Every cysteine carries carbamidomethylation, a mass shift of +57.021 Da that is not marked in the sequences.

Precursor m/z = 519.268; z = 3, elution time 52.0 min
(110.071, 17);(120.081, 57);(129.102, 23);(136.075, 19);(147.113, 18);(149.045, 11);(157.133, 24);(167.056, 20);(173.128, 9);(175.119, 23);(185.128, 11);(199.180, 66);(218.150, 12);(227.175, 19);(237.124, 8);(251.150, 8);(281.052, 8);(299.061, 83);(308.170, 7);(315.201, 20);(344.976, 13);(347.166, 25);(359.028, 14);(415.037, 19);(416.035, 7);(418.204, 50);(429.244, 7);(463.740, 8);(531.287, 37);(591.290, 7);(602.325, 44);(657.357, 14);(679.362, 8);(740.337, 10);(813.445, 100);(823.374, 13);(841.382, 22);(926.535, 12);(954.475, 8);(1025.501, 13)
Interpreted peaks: 110.07 -> Imm-H | 175.12 -> y1 | 347.17 -> y3 | 418.20 -> y4 | 531.29 -> y5 | 602.33 -> y6 | 740.34 -> b6 | 823.37 -> b7-H2O | 841.38 -> b7 | 954.48 -> b8 | 1025.50 -> b9
Call: LCTHLDTIALAGDR
Posterior probability: 99%
Also possible: none in contention
Explained intensity: 29%; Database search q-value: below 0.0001; Protein: MIF4G domain-containing protein (100679186, A0A7M7J2W5); Position in protein: 240-253; Protein's organism: Nasonia vitripennis; Neutral mass: 1554.782 Da

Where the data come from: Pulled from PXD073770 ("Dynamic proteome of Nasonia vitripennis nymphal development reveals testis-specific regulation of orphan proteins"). Sampled organism(s): Nasonia vitripennis. enzyme=trypsin. Note that the instrument was Q Exactive HF.